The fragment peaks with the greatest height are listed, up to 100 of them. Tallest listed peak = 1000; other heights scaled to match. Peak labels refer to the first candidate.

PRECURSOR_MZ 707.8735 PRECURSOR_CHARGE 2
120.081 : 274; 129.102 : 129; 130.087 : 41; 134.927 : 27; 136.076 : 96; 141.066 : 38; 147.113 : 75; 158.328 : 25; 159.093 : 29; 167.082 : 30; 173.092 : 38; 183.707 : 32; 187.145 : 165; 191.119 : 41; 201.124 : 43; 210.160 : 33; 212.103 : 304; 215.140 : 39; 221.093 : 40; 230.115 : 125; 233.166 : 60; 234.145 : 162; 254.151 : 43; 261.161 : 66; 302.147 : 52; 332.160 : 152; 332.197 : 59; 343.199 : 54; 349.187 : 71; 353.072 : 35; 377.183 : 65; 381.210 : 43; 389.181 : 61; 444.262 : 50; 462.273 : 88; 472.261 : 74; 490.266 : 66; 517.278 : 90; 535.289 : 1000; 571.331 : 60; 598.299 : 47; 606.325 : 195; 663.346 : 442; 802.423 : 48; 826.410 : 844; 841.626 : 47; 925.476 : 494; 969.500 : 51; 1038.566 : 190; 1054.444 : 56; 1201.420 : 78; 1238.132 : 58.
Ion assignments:
ion	m/z
y1 +K	147.113
y2 +S	234.145
y3 +F	381.210
y5 +PG	535.289
y6 +A	606.325
y7 +G	663.346
y8 +Y	826.410
y9 +V	925.476
y10 +L	1038.566
b3 +GTA	230.115
b4 +F	377.183
b5 +L	490.266
y1-H2O	129.102
y1-NH3	130.087
y5-H2O	517.278
b2-H2O	141.066
b3-H2O	212.103
b5-H2O	472.261
b6-H2O	571.331
a4	349.187
a5	462.273
internal TA	173.092
internal YG	221.093
internal FL-CO	233.166
internal FL	261.161
internal AFL	332.197
internal YGAP	389.181
immonium F	120.081
immonium Y	136.076
Peptide call: GTAFLVYGAPGFSK, probability 0.99
Modifications: none | Monoisotopic mass: 1413.7293 Da | Mass error: +2.3 ppm | Stretches of unproven order: G1-A3, P10-G11

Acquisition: The biological source of the sample is Homo sapiens. MS2 fragmentation method: HCD.